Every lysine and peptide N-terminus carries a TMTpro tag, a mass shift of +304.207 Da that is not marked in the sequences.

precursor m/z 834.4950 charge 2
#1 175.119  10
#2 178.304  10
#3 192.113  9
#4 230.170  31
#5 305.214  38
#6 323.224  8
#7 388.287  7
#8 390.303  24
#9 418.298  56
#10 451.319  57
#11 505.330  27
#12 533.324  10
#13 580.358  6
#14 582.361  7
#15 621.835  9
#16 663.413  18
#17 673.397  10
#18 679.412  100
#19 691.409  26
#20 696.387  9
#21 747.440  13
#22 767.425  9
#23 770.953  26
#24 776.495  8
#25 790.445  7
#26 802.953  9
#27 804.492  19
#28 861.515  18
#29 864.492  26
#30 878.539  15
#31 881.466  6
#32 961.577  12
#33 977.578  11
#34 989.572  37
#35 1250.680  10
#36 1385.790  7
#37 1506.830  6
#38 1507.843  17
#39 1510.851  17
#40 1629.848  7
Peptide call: ISWLGQPMK
Conf.: near certain
PTMs: only the fixed ones; Monoisotopic mass: 1666.9726 Da; Error: +1.7 ppm; Backbone bonds with an ion: 8 of 8; Protein: DNA (cytosine-5)-methyltransferase 1 (Dnmt1, P13864); Protein's organism: Mus musculus; Precursor neutral mass: 1666.975 Da; Residues the ladder does not order: none
Fragment ions: 451.32 is y1, 582.36 is y2, 679.41 is y3, 864.49 is y5, 977.58 is y6, 1250.68 is y8, 418.30 is b1, 505.33 is b2, 691.41 is b3, 804.49 is b4, 861.52 is b5, 989.57 is b6, 790.45 is y4-NH3, 673.40 is b3-H2O, 390.30 is a1, 663.41 is a3, 776.50 is a4, 961.58 is a6, 305.21 is intact tag

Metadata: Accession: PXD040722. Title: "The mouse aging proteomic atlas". Sample source (organism): Mus musculus. Protease: trypsin. For these measurements the instrument was Orbitrap Fusion Lumos.